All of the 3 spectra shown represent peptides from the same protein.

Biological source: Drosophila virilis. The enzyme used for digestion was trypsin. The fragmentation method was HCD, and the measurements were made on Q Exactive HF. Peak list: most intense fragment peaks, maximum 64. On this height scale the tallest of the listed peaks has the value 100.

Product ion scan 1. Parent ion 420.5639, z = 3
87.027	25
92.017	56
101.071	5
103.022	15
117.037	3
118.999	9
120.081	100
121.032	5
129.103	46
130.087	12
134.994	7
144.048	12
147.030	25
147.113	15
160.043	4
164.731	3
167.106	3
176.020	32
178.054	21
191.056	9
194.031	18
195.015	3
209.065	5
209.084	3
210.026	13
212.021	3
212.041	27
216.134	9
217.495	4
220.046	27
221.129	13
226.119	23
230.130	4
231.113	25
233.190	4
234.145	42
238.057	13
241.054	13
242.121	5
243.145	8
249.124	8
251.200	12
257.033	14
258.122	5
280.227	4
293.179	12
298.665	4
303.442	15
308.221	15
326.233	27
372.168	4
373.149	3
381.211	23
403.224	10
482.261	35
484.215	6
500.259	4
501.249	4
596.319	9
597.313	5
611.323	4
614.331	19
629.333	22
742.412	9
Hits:
1) QFNKLFTFSK | 99%
Fragment ions:
ion	m/z
y1	147.113
y2	234.145
y3	381.211
y4	482.261
y5	629.333
y6	742.412
y1-H2O	129.103
y1-NH3	130.087
y2-H2O	216.134
y5-H2O	611.323
b2-H2O	258.122
b3-H2O	372.168
b3-NH3	373.149
b4-H2O	500.259
b4-NH3	501.249
b5-NH3	614.331
a1	101.071
Imm-F	120.081

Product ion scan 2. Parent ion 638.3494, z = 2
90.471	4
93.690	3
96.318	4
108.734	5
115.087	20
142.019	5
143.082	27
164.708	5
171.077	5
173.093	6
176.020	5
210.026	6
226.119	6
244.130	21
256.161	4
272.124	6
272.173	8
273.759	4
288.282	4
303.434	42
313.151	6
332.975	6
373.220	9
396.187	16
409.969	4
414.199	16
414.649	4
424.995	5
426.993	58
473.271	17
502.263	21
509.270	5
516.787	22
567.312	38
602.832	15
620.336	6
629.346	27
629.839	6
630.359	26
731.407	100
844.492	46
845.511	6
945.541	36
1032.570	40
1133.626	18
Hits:
1) AATSTITKETPR | 99%
Fragment ions:
ion	m/z
y2	272.173
y3	373.220
y4	502.263
y5	630.359
y6	731.407
y7	844.492
y8	945.541
y8^2	473.271
y9	1032.570
y9^2	516.787
y10	1133.626
y10^2	567.312
y11^2	602.832
b2	143.082
b3	244.130
b3-H2O	226.119
b4-H2O	313.151
b5-H2O	414.199
a2	115.087
precursor-H2O^2	629.346
precursor-NH3^2	629.839
internal-AT	173.093

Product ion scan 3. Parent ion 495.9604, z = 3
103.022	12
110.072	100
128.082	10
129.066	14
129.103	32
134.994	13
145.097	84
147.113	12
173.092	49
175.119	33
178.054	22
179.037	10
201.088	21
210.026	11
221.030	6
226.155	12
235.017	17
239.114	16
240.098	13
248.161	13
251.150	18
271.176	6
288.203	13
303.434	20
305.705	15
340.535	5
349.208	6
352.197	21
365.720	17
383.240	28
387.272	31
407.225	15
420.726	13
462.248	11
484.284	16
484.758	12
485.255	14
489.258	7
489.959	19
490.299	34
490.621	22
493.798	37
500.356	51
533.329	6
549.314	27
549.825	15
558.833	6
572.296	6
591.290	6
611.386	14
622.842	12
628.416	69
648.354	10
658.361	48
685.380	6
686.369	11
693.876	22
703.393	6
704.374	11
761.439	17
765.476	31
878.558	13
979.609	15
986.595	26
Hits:
1) QQLHTLHQIVLR | 99%
Fragment ions:
ion	m/z
y1	175.119
y2	288.203
y3	387.272
y4	500.356
y5	628.416
y6	765.476
y6^2	383.240
y7	878.558
y8	979.609
y8^2	490.299
y9^2	558.833
y2-NH3	271.176
y5-NH3	611.386
y9-H2O^2	549.825
b2-H2O	239.114
b2-NH3	240.098
b3-H2O	352.197
b4-H2O	489.258
b5-NH3	591.290
b6-H2O	703.393
b6-NH3	704.374
b7-H2O^2	420.726
b8-H2O^2	484.758
b8-NH3^2	485.255
precursor-H2O^3	489.959
internal-LH	251.150
Imm-H	110.072

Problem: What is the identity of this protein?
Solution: Exosome complex component 10 homolog (Dvir\GJ23053, B4M173).

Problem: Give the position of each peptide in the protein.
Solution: AATSTITKETPR (152-163), QQLHTLHQIVLR (549-560), QFNKLFTFSK (888-897).

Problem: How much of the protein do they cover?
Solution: Sequence coverage is 4% (34 of 904 residues).